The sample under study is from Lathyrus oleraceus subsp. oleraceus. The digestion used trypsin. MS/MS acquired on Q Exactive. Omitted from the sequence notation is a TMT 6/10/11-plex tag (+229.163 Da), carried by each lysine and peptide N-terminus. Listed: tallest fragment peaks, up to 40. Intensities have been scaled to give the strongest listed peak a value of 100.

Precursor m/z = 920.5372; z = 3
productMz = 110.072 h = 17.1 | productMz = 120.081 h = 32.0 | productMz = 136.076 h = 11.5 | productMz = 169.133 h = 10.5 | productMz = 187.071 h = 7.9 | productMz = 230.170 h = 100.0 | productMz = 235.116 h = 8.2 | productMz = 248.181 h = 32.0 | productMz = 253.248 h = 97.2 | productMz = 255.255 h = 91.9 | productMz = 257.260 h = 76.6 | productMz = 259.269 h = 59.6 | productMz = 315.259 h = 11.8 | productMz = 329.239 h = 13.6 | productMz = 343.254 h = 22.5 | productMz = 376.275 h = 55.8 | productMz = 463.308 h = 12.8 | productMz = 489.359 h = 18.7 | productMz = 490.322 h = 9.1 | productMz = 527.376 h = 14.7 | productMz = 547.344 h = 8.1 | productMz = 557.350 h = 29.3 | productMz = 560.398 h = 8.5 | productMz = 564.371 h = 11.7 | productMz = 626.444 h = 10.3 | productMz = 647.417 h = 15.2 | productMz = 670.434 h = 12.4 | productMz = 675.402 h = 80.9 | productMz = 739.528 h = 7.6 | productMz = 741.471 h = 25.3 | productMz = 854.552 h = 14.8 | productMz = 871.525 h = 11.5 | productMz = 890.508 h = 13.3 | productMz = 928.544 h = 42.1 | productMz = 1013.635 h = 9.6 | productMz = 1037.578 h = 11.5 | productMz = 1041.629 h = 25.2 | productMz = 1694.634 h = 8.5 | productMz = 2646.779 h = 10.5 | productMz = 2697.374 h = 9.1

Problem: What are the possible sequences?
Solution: IFGQPVGIIGNNGILFNESALK [99%]

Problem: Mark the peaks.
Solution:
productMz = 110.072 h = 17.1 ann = ? | productMz = 120.081 h = 32.0 ann = imm(F) | productMz = 136.076 h = 11.5 ann = ? | productMz = 169.133 h = 10.5 ann = ? | productMz = 187.071 h = 7.9 ann = ? | productMz = 230.170 h = 100.0 ann = whole tag | productMz = 235.116 h = 8.2 ann = ? | productMz = 248.181 h = 32.0 ann = ? | productMz = 253.248 h = 97.2 ann = ? | productMz = 255.255 h = 91.9 ann = ? | productMz = 257.260 h = 76.6 ann = ? | productMz = 259.269 h = 59.6 ann = ? | productMz = 315.259 h = 11.8 ann = a1 | productMz = 329.239 h = 13.6 ann = ? | productMz = 343.254 h = 22.5 ann = b1 | productMz = 376.275 h = 55.8 ann = y1 | productMz = 463.308 h = 12.8 ann = ? | productMz = 489.359 h = 18.7 ann = y2 | productMz = 490.322 h = 9.1 ann = b2 | productMz = 527.376 h = 14.7 ann = ? | productMz = 547.344 h = 8.1 ann = b3 | productMz = 557.350 h = 29.3 ann = ? | productMz = 560.398 h = 8.5 ann = y3 | productMz = 564.371 h = 11.7 ann = ? | productMz = 626.444 h = 10.3 ann = ? | productMz = 647.417 h = 15.2 ann = ? | productMz = 670.434 h = 12.4 ann = ? | productMz = 675.402 h = 80.9 ann = b4 | productMz = 739.528 h = 7.6 ann = ? | productMz = 741.471 h = 25.3 ann = ? | productMz = 854.552 h = 14.8 ann = ? | productMz = 871.525 h = 11.5 ann = b6 | productMz = 890.508 h = 13.3 ann = y6 | productMz = 928.544 h = 42.1 ann = b7 | productMz = 1013.635 h = 9.6 ann = a8 | productMz = 1037.578 h = 11.5 ann = y7 | productMz = 1041.629 h = 25.2 ann = b8 | productMz = 1694.634 h = 8.5 ann = ? | productMz = 2646.779 h = 10.5 ann = ? | productMz = 2697.374 h = 9.1 ann = ?

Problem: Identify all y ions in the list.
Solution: y1, y2, y3, y6 and y7.